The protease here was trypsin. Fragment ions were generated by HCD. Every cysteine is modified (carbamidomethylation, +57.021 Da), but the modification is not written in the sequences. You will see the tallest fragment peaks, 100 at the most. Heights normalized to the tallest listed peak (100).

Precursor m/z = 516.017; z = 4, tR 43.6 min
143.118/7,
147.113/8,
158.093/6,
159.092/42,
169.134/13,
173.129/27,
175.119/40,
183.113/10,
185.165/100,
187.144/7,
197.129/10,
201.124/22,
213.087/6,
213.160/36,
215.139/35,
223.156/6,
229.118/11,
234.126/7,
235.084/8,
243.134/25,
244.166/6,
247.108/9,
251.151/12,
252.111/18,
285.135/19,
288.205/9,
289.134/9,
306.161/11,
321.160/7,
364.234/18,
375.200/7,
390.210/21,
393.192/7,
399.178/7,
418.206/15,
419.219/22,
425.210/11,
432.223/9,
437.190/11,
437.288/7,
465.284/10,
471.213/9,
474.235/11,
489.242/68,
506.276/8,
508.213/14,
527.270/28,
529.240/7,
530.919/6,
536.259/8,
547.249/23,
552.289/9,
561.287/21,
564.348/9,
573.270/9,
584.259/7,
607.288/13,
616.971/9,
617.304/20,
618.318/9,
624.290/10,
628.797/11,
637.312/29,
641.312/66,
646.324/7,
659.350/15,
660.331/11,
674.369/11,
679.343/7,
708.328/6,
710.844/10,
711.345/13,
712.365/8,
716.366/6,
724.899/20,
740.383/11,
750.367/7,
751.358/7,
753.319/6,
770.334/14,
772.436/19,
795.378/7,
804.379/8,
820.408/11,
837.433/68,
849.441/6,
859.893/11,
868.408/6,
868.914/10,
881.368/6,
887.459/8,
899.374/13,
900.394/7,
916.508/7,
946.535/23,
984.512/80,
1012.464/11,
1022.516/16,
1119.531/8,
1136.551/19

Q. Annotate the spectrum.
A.
175.119 y1
390.210 y3
527.270 y4
641.312 y5
321.160 y5 2+
740.383 y6
837.433 y7
419.219 y7 2+
1022.516 y9
1136.551 y10
637.312 y11 2+
425.210 y11 3+
710.844 y12 2+
474.235 y12 3+
536.259 y13 3+
868.408 y14 2+
616.971 y15 3+
213.160 b2
158.093 y1-NH3
624.290 y5-NH3
820.408 y7-NH3
1119.531 y10-NH3
628.797 y11-NH3 2+
795.378 y13-NH3 2+
859.893 y14-NH3 2+
185.165 a2
399.178 internal FHN
437.190 internal HNGQ
471.213 internal WFH
159.092 Imm-W
617.304 y15 3+ isotope
711.345 y12 2+ isotope
868.914 y14 2+ isotope

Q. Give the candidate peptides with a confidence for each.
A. LVIEWFHNGQPVNHTNR, probability 0.99

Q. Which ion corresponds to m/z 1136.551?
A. The peak at m/z 1136.551 is assigned to y10, which represents the last 10 residues (NGQPVNHTNR), charge 1+.

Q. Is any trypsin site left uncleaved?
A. No.

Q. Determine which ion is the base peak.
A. The identity of the m/z 185.165 peak is a2: the first 2 residues (LV), charge 1+, minus CO.

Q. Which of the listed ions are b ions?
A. b2.